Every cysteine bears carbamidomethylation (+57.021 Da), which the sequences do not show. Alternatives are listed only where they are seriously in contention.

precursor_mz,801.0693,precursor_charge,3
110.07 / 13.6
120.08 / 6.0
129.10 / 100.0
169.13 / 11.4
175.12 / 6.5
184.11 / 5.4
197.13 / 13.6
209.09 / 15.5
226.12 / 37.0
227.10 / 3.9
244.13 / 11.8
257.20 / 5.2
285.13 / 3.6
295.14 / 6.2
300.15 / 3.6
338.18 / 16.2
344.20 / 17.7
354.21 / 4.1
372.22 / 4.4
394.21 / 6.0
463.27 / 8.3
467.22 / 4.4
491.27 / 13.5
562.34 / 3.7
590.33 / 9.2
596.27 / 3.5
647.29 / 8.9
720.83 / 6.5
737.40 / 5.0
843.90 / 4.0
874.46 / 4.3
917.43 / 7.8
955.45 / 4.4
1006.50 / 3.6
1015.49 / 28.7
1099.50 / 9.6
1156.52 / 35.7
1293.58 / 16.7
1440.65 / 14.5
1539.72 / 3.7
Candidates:
* DKKPVFFVFHGGSGSSKEEYR (99%)
Elemental formula: C110H161N29O32
Mass error: -0.1 ppm
Matched intensity: 70%
Taxon: Neurospora crassa
Matched peaks: 226.12 (b2-18), 1156.52 (y11), 1015.49 (y18^2), 344.20 (PVF internal), 1293.58 (y12), 338.18 (y2), 1440.65 (y13), 197.13 (PV internal), 110.07 (immonium H), 491.27 (PVFF internal), 244.13 (b2), 169.13 (PV-28 internal), 1099.50 (y10), 590.33 (PVFFV internal), 647.29 (y12^2), 917.43 (y16^2), 175.12 (y1), 720.83 (y13^2), 295.14 (FF internal), 394.21 (VFF internal), 120.08 (immonium F), 257.20 (KK internal), 737.40 (PVFFVF internal), 372.22 (b3), 467.22 (y3), 955.45 (y8), 354.21 (b3-18), 843.90 (y15^2), 227.10 (b2-17), 1539.72 (y14), 285.13 (FH internal), 596.27 (y4)

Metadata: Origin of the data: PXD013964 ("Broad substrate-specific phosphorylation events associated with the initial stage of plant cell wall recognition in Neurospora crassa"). The sample analysed here came from Neurospora crassa. Conditions of this sample: strain: FGSC 2489; genotype: wild type; medium: Vogel's salts, pre-grown on 2% sucrose; treatment: glucomannodextrins; dose: 2 mM; time: 2 minute. For digestion, trypsin was used. Measured on Q Exactive.